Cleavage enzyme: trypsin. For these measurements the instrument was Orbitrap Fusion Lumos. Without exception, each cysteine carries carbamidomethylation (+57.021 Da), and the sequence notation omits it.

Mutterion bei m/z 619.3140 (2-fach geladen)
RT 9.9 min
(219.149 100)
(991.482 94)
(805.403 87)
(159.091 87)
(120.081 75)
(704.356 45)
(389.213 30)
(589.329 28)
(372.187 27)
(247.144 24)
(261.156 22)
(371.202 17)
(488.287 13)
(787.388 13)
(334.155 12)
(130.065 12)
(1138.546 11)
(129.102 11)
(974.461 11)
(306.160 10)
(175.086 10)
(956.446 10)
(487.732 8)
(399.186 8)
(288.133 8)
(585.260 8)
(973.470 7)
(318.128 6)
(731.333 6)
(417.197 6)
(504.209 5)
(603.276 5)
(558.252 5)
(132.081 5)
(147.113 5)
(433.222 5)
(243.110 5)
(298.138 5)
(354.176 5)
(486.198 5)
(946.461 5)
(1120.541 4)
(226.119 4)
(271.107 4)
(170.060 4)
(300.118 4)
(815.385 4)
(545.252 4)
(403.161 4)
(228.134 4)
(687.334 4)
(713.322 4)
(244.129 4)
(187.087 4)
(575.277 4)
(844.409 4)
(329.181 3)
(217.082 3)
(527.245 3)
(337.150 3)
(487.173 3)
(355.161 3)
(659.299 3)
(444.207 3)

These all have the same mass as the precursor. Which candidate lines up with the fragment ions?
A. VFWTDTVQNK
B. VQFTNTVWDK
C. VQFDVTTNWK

Chosen: A (VFWTDTVQNK). Tally of matched b and y ions: 11 for A, 3 for B and 3 for C.

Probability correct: 0.99
Interpreted peaks: {"120.081": "Imm-F", "129.102": "y1-H2O", "147.113": "y1", "159.091": "Imm-W", "217.082": "TD internal", "219.149": "a2", "228.134": "VQ internal", "243.110": "QN internal", "244.129": "y2-NH3", "247.144": "b2", "261.156": "y2", "288.133": "WT internal", "300.118": "TDT-H2O internal", "306.160": "FW-CO internal", "318.128": "TDT internal", "329.181": "TVQ internal", "334.155": "FW internal", "371.202": "y3-H2O", "372.187": "y3-NH3", "389.213": "y3", "403.161": "WTD internal", "417.197": "TDTV internal", "433.222": "b3", "444.207": "DTVQ internal", "487.732": "y8-NH3++", "488.287": "y4", "504.209": "WTDT internal", "589.329": "y5", "687.334": "y6-NH3", "704.356": "y6", "787.388": "y7-H2O", "805.403": "y7", "973.470": "y8-H2O", "974.461": "y8-NH3", "991.482": "y8", "1120.541": "y9-H2O", "1138.546": "y9"}